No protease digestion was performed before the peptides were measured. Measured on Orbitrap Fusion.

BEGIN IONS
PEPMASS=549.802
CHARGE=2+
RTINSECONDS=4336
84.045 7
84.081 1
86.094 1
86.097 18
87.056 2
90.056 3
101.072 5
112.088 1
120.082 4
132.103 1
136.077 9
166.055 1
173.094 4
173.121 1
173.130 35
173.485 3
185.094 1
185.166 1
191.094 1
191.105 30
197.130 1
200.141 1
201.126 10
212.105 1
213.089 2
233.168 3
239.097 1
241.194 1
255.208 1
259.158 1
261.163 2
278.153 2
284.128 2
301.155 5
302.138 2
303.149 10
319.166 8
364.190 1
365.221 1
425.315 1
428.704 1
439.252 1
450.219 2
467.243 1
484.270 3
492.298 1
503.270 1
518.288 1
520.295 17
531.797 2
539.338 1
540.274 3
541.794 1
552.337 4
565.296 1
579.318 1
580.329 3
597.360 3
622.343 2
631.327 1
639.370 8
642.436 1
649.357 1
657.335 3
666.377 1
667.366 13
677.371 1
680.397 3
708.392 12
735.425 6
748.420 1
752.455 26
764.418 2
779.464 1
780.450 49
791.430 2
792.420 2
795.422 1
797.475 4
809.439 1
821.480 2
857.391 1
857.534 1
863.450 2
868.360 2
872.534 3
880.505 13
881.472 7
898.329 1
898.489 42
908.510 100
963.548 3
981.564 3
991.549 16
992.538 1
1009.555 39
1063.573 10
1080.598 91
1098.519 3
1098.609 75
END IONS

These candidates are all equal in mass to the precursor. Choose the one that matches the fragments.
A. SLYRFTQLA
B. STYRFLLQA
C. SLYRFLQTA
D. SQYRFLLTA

Option: C; peptide: SLYRFLQTA.

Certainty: 99%
Fragment ions: y1 (90.056) | y2 (191.105) | y3 (319.166) | y5 (579.318) | y6 (735.425) | y7 (898.489) | b2 (201.126) | b3 (364.190) | b4 (520.295) | b5 (667.366) | b6 (780.450) | b7 (908.510) | b8 (1009.555) | y2-H2O (173.094) | y3-H2O (301.155) | y3-NH3 (302.138) | b4-NH3 (503.270) | b5-H2O (649.357) | b8-H2O (991.549) | b8-NH3 (992.538) | a2 (173.130) | a4 (492.298) | a5 (639.370) | a6 (752.455) | a8 (981.564) | precursor (1098.609) | int. FL-CO (233.168) | int. FL (261.163) | int. YRF (467.243) | int. LYRF (580.329) | Q-NH3 immonium (84.045) | L/I immonium (86.097) | Q immonium (101.072) | R-NH3 immonium (112.088) | F immonium (120.082) | Y immonium (136.077)